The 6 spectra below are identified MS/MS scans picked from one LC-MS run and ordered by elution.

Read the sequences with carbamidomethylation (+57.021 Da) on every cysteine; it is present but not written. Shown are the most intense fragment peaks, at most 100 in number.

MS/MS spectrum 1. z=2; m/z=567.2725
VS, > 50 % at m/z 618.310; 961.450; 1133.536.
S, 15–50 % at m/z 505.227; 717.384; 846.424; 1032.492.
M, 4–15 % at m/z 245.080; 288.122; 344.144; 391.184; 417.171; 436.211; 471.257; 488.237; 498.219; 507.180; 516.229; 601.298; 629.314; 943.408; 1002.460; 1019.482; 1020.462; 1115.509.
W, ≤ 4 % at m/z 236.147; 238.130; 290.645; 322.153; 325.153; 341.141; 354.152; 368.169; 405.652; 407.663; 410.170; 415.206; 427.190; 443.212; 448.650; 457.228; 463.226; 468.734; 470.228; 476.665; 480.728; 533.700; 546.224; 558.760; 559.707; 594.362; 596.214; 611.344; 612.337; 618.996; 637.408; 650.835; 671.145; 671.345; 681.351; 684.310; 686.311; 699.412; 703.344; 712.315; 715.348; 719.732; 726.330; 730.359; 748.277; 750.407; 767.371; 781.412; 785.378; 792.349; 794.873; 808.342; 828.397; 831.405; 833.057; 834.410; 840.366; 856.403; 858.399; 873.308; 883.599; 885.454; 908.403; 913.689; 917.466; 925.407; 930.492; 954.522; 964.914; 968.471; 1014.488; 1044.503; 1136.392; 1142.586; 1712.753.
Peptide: TADEVINDKE (99%)
Order taken from the database: K9-E10
Matched peaks:
  961.450 y(8)
  618.310 y(5)
  1133.536 precursor
  717.384 y(6)
  846.424 y(7)
  505.227 y(4)
  1032.492 y(9)
  516.229 b(5)
  629.314 b(6)
  498.219 b(5)-H2O
  471.257 int. INDK
  488.237 a(5)
  288.122 b(3)
  391.184 y(3)
  344.144 int. DEV
  245.080 int. DE
  457.228 int. DEVI
  558.760 precursor-NH3^2
  858.399 b(8)
  828.397 y(7)-H2O
  415.206 y(7)-NH3^2
  840.366 b(8)-H2O
  1014.488 y(9)-H2O
  726.330 b(7)-NH3
  968.471 b(9)-H2O

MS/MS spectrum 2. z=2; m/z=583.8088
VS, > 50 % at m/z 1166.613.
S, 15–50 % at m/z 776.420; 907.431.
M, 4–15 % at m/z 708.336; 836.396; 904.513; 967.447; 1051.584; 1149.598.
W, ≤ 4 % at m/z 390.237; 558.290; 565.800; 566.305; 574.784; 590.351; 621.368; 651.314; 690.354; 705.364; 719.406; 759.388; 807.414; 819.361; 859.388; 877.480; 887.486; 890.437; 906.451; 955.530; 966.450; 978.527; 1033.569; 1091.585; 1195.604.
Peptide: DFKGELSVSGK (99%)
Order taken from the database: V8-K11
Matched peaks:
  1166.613 precursor
  776.420 y(8)
  904.513 y(9)
  1051.584 y(10)
  719.406 y(7)
  590.351 y(6)
  759.388 y(8)-NH3
  690.354 b(6)
  887.486 y(9)-NH3
  1033.569 y(10)-H2O
  390.237 y(4)

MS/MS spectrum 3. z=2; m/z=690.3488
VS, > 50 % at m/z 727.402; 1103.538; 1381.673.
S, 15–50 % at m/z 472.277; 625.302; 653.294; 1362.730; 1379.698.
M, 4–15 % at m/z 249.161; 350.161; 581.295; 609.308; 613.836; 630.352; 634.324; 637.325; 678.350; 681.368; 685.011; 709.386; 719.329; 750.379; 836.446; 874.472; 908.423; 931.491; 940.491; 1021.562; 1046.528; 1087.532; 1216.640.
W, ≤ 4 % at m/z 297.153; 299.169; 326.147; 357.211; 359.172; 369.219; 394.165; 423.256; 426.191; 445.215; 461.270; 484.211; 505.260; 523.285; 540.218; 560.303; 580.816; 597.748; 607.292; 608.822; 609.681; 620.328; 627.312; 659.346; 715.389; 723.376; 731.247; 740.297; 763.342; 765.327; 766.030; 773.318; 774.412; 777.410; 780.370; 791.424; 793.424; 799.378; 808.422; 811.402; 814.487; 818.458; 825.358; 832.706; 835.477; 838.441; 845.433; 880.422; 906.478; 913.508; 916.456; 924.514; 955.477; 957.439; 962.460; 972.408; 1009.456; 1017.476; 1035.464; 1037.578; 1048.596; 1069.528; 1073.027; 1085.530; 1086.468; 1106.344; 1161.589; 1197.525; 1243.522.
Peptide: YLGDGFPGTPLDK (99%)
Order taken from the database: G8-T9, P10-K13
Matched peaks:
  727.402 y(7)
  1103.538 y(11)
  1379.698 precursor
  472.277 y(4)
  625.302 a(6)
  653.294 b(6)
  931.491 y(9)
  908.423 b(9)
  1046.528 y(10)
  1216.640 y(12)
  709.386 y(7)-H2O
  249.161 a(2)
  874.472 y(8)
  630.352 y(6)
  581.295 int. PGTPLD
  608.822 y(12)^2
  357.211 y(3)-H2O
  359.172 int. GFPG
  880.422 a(9)
  1085.530 y(11)-H2O

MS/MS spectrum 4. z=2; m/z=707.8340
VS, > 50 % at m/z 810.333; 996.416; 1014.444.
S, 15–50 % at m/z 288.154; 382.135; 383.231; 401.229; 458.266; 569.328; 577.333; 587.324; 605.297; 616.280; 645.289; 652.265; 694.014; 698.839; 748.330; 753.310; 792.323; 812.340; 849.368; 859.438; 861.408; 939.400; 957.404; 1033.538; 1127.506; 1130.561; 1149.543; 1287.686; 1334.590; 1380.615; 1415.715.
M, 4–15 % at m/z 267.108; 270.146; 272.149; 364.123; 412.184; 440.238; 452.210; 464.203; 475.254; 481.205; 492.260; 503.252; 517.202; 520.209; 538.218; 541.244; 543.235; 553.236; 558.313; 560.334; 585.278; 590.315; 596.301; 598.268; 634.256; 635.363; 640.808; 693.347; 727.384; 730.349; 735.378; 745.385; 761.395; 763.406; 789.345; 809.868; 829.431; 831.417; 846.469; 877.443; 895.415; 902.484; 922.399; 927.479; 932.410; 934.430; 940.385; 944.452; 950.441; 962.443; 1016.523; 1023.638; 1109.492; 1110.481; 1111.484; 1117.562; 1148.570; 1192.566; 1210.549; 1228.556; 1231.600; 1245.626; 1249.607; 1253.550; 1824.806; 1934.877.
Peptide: SVTIGFGTNGVDTM[+15.9949] (99%)
Order taken from the database: S1-V2, I4-G5
Matched peaks:
  810.333 y(8)
  996.416 y(10)-H2O
  382.135 y(3)
  753.310 y(7)
  957.404 y(9)
  383.231 b(4)-H2O
  792.323 y(8)-H2O
  652.265 y(6)
  587.324 b(6)-H2O
  288.154 b(3)
  1127.506 y(11)
  1033.538 b(11)
  859.438 b(9)-H2O
  939.400 y(9)-H2O
  458.266 b(5)
  1130.561 b(12)-H2O
  634.256 y(6)-H2O
  745.385 b(8)-H2O
  270.146 b(3)-H2O
  1231.600 b(13)-H2O
  538.218 y(5)
  1016.523 b(11)-NH3
  364.123 y(3)-H2O
  1109.492 y(11)-H2O
  1111.484 y(11)-NH3 isotope
  877.443 b(9)
  1110.481 y(11)-NH3
  481.205 y(4)
  1228.556 y(12)
  940.385 y(9)-NH3
  1148.570 b(12)
  520.209 y(5)-H2O
  1249.607 b(13)
  1210.549 y(12)-H2O
  763.406 b(8)

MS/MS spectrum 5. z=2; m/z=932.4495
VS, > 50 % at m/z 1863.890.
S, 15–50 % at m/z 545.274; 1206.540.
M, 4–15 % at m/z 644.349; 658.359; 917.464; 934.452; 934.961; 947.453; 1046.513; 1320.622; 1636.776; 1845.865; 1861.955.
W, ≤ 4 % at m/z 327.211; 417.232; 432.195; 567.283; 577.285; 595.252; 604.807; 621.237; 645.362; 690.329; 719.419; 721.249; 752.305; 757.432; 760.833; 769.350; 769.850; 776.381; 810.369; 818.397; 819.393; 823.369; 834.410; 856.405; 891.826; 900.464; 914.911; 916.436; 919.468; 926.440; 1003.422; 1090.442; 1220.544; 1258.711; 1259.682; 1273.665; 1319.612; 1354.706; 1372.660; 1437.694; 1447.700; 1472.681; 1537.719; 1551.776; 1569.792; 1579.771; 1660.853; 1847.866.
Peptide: NLVW[+31.9898]ICECIVQNQR (90%)
Order taken from the database: N1-L2, Q11-R14
Matched peaks:
  1863.890 precursor
  545.274 b(4)
  1206.540 y(9)
  1636.776 y(12)
  658.359 b(5)
  644.349 y(5)
  917.464 y(7)
  1046.513 y(8)
  1220.544 b(9)
  1537.719 y(11)
  595.252 y(9)-NH3^2
  757.432 y(6)
  810.369 y(12)-NH3^2
  1090.442 b(8)-NH3
  621.237 int. W[+31.9898]ICE
  1319.612 b(10)
  760.833 y(11)-NH3^2
  769.350 y(11)^2
  818.397 b(6)

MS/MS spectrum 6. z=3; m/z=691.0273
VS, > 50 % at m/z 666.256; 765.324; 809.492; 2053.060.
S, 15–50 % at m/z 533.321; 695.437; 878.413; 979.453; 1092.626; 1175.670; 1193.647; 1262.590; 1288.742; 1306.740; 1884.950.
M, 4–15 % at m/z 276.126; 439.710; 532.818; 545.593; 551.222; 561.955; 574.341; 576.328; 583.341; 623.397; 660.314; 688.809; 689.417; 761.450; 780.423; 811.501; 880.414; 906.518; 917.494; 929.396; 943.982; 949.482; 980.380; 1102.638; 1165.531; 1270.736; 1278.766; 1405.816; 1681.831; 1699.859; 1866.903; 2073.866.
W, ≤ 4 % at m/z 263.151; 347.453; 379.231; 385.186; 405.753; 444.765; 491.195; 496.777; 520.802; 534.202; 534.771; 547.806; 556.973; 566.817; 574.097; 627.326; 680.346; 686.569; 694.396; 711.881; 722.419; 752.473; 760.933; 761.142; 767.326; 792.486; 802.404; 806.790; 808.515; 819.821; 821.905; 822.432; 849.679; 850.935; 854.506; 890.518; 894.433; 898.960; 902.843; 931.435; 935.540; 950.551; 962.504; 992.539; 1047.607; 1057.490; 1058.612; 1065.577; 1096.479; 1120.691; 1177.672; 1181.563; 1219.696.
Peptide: SVGKPLLGGPWTLVDCDTR (99%)
Order taken from the database: G3-K4, P5-L7, C16-R19
Matched peaks:
  765.324 y(6)
  666.256 y(5)
  809.492 b(9)
  1288.742 b(13)-H2O
  1262.590 y(10)
  1175.670 b(12)-H2O
  1884.950 y(17)
  878.413 y(7)
  979.453 y(8)
  1193.647 b(12)
  1092.626 b(11)
  1306.740 b(13)
  695.437 b(7)
  1278.766 a(13)
  1165.531 y(9)
  551.222 y(4)
  1405.816 b(14)
  688.809 y(12)^2
  1681.831 y(15)-H2O
  439.710 y(7)^2
  660.314 y(11)^2
  1699.859 y(15)
  992.539 y(18)^2
  694.396 b(14)-H2O^2
  444.765 b(10)-H2O^2
  385.186 int. PWT
  760.933 b(15)^2
  534.202 y(4)-NH3
  752.473 b(8)

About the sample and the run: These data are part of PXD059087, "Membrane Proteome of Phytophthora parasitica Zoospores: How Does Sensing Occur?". Source organism: Phytophthora nicotianae. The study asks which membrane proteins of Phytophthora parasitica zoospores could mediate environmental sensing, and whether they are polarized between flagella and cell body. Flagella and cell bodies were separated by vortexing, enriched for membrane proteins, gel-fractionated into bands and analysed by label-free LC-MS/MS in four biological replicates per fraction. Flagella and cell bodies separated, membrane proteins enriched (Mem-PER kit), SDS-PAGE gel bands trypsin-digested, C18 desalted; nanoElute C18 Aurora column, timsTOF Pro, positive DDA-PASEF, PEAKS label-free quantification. Recorded for this sample: material: zoospore flagella membrane fraction; time: zoospore stage; medium: V8 liquid medium, then 2% water agar for 7 days, zoospores released in water; extract: membrane-enriched (Mem-PER), SDS-PAGE gel band in-gel tryptic digest. The proteins had been digested by trypsin. Instrument: timsTOF Pro.